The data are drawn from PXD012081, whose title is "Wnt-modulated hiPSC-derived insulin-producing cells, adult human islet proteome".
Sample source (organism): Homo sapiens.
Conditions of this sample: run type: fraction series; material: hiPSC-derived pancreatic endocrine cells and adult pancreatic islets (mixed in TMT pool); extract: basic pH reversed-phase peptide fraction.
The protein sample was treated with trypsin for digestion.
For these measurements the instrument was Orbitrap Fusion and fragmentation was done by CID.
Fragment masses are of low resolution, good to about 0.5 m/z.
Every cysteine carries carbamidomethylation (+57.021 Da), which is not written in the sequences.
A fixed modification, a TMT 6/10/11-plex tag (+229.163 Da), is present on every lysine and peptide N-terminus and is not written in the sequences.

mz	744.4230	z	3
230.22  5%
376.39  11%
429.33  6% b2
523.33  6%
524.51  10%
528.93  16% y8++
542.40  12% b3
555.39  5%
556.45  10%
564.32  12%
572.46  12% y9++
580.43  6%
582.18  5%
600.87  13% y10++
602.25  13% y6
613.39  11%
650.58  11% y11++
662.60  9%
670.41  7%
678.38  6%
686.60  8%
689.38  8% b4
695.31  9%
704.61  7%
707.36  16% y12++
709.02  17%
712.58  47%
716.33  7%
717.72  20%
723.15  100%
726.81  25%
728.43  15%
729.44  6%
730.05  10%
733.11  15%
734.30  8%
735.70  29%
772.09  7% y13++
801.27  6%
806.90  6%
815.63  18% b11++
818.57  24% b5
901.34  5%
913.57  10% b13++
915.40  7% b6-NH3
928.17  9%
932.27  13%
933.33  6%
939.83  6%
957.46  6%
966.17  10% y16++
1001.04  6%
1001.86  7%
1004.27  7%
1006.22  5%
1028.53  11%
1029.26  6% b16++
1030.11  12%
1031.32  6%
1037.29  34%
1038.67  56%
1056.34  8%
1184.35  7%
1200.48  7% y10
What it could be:
1) AQLFENVGSPKPVSSGR [99%]
Calculated mass: 2230.2476 Da; Precursor mass error: -0.2 ppm; Cleavages seen: 12 of 16; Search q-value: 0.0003; Measured neutral mass: 2230.247 Da